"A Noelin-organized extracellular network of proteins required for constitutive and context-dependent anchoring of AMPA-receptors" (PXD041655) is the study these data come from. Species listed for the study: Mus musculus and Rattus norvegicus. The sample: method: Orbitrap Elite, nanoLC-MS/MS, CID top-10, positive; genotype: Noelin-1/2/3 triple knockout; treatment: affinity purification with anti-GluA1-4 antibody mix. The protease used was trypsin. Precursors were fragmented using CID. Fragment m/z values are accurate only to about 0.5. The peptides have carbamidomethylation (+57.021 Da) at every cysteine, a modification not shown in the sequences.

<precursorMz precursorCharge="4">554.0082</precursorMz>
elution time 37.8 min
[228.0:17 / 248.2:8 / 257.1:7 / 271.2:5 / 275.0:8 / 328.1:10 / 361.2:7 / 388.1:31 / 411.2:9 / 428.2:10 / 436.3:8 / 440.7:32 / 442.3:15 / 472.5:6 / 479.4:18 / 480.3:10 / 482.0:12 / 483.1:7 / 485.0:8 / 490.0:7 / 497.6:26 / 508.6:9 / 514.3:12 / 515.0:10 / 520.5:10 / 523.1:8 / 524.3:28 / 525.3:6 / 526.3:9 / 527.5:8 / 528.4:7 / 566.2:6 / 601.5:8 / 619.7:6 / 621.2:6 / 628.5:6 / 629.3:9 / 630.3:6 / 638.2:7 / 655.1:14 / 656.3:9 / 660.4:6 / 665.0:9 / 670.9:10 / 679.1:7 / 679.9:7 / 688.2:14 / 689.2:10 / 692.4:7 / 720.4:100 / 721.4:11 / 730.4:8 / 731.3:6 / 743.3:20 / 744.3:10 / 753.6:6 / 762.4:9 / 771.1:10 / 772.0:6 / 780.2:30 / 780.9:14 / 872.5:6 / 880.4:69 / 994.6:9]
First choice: NAQNINPSSSQNSQNFATYK
Match confidence: 99%
Chemical formula: C92H141N29O35
Calculated monoisotopic mass: 2212.0145 Da
Precursor mass error: -4.9 ppm
Intensity explained: 18%
Cleavages seen: 8 of 19
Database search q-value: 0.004
Protein match: Glutamate receptor 2 (Gria2, P23819)
Position in protein: 851-870
Residues whose order the peaks leave open: N1-N4, I5-N6, P7-S8, S9-S13, T18-K20
Peak identities:
[228.0:17 = unassigned / 248.2:8 = unassigned / 257.1:7 = unassigned / 271.2:5 = unassigned / 275.0:8 = unassigned / 328.1:10 = unassigned / 361.2:7 = unassigned / 388.1:31 = unassigned / 411.2:9 = y(3) / 428.2:10 = b(4) / 436.3:8 = y(7)^2 / 440.7:32 = unassigned / 442.3:15 = unassigned / 472.5:6 = unassigned / 479.4:18 = unassigned / 480.3:10 = unassigned / 482.0:12 = y(4) / 483.1:7 = unassigned / 485.0:8 = unassigned / 490.0:7 = unassigned / 497.6:26 = unassigned / 508.6:9 = unassigned / 514.3:12 = unassigned / 515.0:10 = unassigned / 520.5:10 = unassigned / 523.1:8 = b(5)-18 / 524.3:28 = unassigned / 525.3:6 = unassigned / 526.3:9 = unassigned / 527.5:8 = unassigned / 528.4:7 = unassigned / 566.2:6 = unassigned / 601.5:8 = unassigned / 619.7:6 = unassigned / 621.2:6 = unassigned / 628.5:6 = unassigned / 629.3:9 = y(5) / 630.3:6 = unassigned / 638.2:7 = b(6)-17 / 655.1:14 = b(6) / 656.3:9 = unassigned / 660.4:6 = unassigned / 665.0:9 = unassigned / 670.9:10 = unassigned / 679.1:7 = unassigned / 679.9:7 = unassigned / 688.2:14 = y(12)^2 / 689.2:10 = unassigned / 692.4:7 = unassigned / 720.4:100 = unassigned / 721.4:11 = unassigned / 730.4:8 = unassigned / 731.3:6 = unassigned / 743.3:20 = y(6) / 744.3:10 = y(6) M+1 / 753.6:6 = unassigned / 762.4:9 = unassigned / 771.1:10 = unassigned / 772.0:6 = unassigned / 780.2:30 = y(14)^2 / 780.9:14 = unassigned / 872.5:6 = unassigned / 880.4:69 = unassigned / 994.6:9 = unassigned]